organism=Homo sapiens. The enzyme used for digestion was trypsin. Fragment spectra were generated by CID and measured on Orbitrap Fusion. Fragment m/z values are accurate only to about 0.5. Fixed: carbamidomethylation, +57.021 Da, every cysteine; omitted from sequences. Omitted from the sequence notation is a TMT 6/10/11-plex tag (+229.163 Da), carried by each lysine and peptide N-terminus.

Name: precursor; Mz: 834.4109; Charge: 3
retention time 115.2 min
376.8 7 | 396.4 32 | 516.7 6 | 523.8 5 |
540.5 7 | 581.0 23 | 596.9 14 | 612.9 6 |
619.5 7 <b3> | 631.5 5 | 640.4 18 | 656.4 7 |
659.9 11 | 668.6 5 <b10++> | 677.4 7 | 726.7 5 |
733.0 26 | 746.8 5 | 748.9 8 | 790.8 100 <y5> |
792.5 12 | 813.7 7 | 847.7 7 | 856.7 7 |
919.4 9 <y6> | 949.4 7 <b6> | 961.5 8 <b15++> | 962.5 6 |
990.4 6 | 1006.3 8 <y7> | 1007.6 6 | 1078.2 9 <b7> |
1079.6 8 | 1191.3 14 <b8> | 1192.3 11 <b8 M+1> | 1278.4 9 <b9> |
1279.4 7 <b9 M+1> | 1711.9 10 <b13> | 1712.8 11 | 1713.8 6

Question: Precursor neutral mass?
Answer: By the relation M = (m/z − 1.00728) × 3, M is 2500.211 Da.

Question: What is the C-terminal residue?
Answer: Lysine (K).

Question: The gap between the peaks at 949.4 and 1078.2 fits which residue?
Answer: The observed gap, 128.8, agrees with the residue mass of glutamate (E), 129.0.

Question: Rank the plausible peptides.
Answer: M(ox)ELLGCELSGCSEPLGM(ox)K
Certainty: high

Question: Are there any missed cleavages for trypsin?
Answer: None.